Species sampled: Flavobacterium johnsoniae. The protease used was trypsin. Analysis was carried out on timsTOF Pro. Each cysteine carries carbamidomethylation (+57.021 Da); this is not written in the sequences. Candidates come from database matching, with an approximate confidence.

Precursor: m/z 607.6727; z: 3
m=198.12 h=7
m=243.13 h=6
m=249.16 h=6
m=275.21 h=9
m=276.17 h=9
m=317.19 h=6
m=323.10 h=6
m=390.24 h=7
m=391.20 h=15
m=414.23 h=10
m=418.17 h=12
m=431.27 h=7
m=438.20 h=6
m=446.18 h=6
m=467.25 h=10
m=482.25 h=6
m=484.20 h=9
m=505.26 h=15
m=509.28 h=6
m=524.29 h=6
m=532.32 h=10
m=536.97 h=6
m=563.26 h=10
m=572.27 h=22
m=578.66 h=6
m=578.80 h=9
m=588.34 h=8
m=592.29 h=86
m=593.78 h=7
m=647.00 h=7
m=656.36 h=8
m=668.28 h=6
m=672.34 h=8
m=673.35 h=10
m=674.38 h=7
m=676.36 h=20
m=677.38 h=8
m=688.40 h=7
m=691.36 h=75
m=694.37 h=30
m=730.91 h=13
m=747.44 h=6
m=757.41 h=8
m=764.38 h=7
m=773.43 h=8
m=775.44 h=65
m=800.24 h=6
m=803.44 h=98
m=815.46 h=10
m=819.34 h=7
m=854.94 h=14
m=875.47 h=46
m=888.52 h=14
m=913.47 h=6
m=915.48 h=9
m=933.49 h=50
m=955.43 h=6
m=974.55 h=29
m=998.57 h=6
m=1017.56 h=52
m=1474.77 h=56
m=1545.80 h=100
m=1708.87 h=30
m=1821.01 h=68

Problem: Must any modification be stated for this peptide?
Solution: No reportable modification.

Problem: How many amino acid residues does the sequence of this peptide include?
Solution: Length: 16 residues.

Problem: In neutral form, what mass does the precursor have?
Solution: (m/z − 1.00728) × 3 = 1819.996 Da.

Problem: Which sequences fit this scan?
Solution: TIFKDAVIEIVSDDKK
How sure: 0.99
Other candidates: nothing close

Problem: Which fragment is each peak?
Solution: 592.29 -> y5+, 691.36 -> y6+, 1821.01 -> precursor+, 775.44 -> b7+, 1017.56 -> b9+, 933.49 -> y8+, 676.36 -> b6+, 505.26 -> y4+, 888.52 -> b8+, 673.35 -> y6-H2O+, 467.25 -> y8++, 915.48 -> y8-H2O+, 275.21 -> y2+, 757.41 -> b7-H2O+, 390.24 -> y3+, 747.44 -> a7+, 509.28 -> b9++

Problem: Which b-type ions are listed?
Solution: b6, b7, b8 and b9.